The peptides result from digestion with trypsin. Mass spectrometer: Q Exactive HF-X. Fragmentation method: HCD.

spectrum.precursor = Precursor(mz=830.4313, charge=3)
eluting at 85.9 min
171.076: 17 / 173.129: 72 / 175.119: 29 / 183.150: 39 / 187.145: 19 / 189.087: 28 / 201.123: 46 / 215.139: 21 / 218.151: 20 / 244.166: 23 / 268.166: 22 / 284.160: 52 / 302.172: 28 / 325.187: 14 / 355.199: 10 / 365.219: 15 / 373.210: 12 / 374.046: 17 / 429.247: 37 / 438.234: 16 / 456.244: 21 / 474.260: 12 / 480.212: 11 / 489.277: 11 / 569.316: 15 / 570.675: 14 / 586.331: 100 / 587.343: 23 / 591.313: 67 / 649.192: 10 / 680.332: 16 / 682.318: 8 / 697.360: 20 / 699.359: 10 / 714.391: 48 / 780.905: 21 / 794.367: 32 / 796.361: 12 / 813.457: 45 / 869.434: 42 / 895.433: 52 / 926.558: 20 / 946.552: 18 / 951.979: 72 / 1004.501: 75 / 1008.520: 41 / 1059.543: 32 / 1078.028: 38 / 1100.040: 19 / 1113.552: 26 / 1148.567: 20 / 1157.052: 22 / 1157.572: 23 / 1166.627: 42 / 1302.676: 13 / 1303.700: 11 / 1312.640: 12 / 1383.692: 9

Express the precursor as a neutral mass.
Neutral mass: 2488.272 Da; formula: (m/z − 1.00728) × 3.

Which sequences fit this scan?
TSLATILDGGEENLEKNLPEFAK
Estimated confidence: 99%

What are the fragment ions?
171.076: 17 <b2-H2O> / 173.129: 72 <n/a> / 175.119: 29 <n/a> / 183.150: 39 <n/a> / 187.145: 19 <internal-TI-CO> / 189.087: 28 <b2> / 201.123: 46 <y2-NH3> / 215.139: 21 <internal-TI> / 218.151: 20 <y2> / 244.166: 23 <n/a> / 268.166: 22 <n/a> / 284.160: 52 <b3-H2O> / 302.172: 28 <b3> / 325.187: 14 <internal-NLP> / 355.199: 10 <b4-H2O> / 365.219: 15 <y3> / 373.210: 12 <b4> / 374.046: 17 <n/a> / 429.247: 37 <n/a> / 438.234: 16 <n/a> / 456.244: 21 <b5-H2O> / 474.260: 12 <b5> / 480.212: 11 <n/a> / 489.277: 11 <n/a> / 569.316: 15 <n/a> / 570.675: 14 <n/a> / 586.331: 100 <y10-NH3++> / 587.343: 23 <b6> / 591.313: 67 <y5> / 649.192: 10 <n/a> / 680.332: 16 <n/a> / 682.318: 8 <n/a> / 697.360: 20 <n/a> / 699.359: 10 <n/a> / 714.391: 48 <n/a> / 780.905: 21 <y13++> / 794.367: 32 <n/a> / 796.361: 12 <n/a> / 813.457: 45 <n/a> / 869.434: 42 <n/a> / 895.433: 52 <y16++> / 926.558: 20 <n/a> / 946.552: 18 <y8> / 951.979: 72 <y17++> / 1004.501: 75 <n/a> / 1008.520: 41 <y18++> / 1059.543: 32 <n/a> / 1078.028: 38 <n/a> / 1100.040: 19 <n/a> / 1113.552: 26 <n/a> / 1148.567: 20 <n/a> / 1157.052: 22 <n/a> / 1157.572: 23 <n/a> / 1166.627: 42 <n/a> / 1302.676: 13 <n/a> / 1303.700: 11 <n/a> / 1312.640: 12 <n/a> / 1383.692: 9 <n/a>

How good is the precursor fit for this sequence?
The deviation from the calculated m/z of 830.4305 is +1.0 ppm.